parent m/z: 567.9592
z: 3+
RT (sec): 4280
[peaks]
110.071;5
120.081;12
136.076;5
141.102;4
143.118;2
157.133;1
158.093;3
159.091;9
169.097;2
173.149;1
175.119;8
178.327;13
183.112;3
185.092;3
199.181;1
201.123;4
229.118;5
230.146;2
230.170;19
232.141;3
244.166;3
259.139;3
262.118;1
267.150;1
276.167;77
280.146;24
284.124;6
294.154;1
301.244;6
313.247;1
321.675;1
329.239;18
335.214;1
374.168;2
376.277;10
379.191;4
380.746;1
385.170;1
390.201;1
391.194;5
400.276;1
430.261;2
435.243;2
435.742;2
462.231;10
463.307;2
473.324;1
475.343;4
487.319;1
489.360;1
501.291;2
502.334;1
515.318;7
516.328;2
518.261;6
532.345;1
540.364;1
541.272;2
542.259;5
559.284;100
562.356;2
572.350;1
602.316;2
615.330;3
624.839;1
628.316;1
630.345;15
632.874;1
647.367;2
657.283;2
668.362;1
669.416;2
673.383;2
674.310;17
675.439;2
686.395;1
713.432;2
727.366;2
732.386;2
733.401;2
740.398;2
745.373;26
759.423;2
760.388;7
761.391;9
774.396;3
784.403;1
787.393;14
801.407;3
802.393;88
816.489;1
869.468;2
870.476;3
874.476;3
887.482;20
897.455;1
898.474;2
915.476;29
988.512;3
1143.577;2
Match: [+229.1629]-VWDDGIIDPADTR, 99%
Modifications: a TMT 6/10/11-plex tag on the N-terminus; Chemical formula: C72[13C]4H117N18[15N]O25; Theoretical neutral mass: 1700.8573 Da; Cleavages seen: 12 of 12; Order not shown by the fragments: none
Fragment ions: 559.284 (y5), 802.393 (b5), 276.167 (y2), 915.476 (b6), 745.373 (b4), 280.146 (y5^2+), 887.482 (a6), 230.170 (tag ion), 329.239 (b1), 674.310 (y6), 630.345 (b3), 787.393 (y7), 462.231 (y4), 159.091 (imm(W)), 175.119 (y1), 515.318 (b2), 301.244 (a1), 284.124 (int DPA), 542.259 (y5-NH3), 229.118 (int ID), 391.194 (y3), 201.123 (int ID-CO), 141.102 (int PA-CO), 259.139 (y2-NH3), 774.396 (a5), 158.093 (y1-NH3), 169.097 (int PA), 374.168 (y3-NH3), 727.366 (b4-H2O), 657.283 (y6-NH3), 541.272 (y5-H2O), 487.319 (a2), 385.170 (int PADT)

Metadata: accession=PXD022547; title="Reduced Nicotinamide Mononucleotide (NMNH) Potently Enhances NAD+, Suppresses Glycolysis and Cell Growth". Species of origin: Homo sapiens. Sample details: material: cultured cells. The peptides result from digestion with trypsin. Spectra from Orbitrap Fusion Lumos, fragmentation method HCD.